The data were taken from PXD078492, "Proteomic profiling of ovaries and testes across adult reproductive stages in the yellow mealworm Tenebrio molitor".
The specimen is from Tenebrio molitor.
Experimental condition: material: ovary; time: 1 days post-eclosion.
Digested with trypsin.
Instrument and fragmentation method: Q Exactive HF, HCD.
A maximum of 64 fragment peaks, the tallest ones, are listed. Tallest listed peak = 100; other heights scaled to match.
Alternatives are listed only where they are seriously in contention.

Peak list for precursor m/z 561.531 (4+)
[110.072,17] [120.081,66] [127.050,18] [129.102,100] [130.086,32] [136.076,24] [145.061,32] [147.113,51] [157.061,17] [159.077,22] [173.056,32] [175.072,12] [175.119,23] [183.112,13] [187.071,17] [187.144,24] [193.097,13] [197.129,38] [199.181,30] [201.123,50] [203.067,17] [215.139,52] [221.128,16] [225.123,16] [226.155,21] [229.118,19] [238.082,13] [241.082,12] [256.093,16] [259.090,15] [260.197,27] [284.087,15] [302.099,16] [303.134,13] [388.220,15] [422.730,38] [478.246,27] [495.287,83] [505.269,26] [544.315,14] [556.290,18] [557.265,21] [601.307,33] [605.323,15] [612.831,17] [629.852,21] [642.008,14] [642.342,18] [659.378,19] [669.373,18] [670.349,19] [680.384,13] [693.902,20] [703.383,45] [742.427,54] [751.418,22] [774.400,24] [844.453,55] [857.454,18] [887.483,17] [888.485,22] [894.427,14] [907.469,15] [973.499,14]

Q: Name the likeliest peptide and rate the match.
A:
#1 N(deam)GEEVDDPKLKEHAFC(cam)ILK (98%)

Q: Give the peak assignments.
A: 110.072: imm. H | 120.081: imm. F | 129.102: y1-H2O | 130.086: y1-NH3 | 145.061: a2 | 147.113: y1 | 173.056: b2 | 187.144: y3(2+) | 260.197: y2 | 284.087: b3-H2O | 302.099: b3 | 495.287: y12(3+) | 629.852: y10(2+) | 680.384: y5 | 693.902: y11(2+) | 742.427: y12(2+) | 751.418: y6 | 857.454: y14(2+) | 888.485: y7